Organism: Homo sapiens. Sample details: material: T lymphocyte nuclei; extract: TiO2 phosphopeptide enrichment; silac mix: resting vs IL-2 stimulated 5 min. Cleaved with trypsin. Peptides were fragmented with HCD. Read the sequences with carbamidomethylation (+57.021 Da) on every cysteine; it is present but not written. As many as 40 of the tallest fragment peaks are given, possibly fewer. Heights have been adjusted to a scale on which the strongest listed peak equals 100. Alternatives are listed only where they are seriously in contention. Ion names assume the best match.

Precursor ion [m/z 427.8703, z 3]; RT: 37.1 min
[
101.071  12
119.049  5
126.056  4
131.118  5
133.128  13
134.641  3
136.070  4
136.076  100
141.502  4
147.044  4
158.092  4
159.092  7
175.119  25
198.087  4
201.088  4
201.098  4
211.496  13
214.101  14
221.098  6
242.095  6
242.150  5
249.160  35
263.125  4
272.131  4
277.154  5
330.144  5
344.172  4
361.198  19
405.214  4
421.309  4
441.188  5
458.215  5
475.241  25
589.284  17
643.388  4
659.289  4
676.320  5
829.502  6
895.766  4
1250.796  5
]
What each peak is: 175.119 is y1; 361.198 is y2; 475.241 is y3; 589.284 is y4; 676.320 is y5; 277.154 is b2; 405.214 is b3; 158.092 is y1-NH3; 344.172 is y2-NH3; 458.215 is y3-NH3; 659.289 is y5-NH3; 249.160 is a2; 242.150 is internal-LQ; 101.071 is Imm-Q; 136.076 is Imm-Y; 159.092 is Imm-W
Candidate peptides:
  YLQSNSNNWR - 99%
Calculated monoisotopic mass: 1280.5898 Da | Bonds covered: 7 of 9 | Protein: E3 ubiquitin-protein ligase HUWE1 (HUWE1, Q7Z6Z7) | Position in protein: 1609-1618 | Precursor neutral mass: 1280.589 Da | Order taken from the database: Y1-L2, S4-N5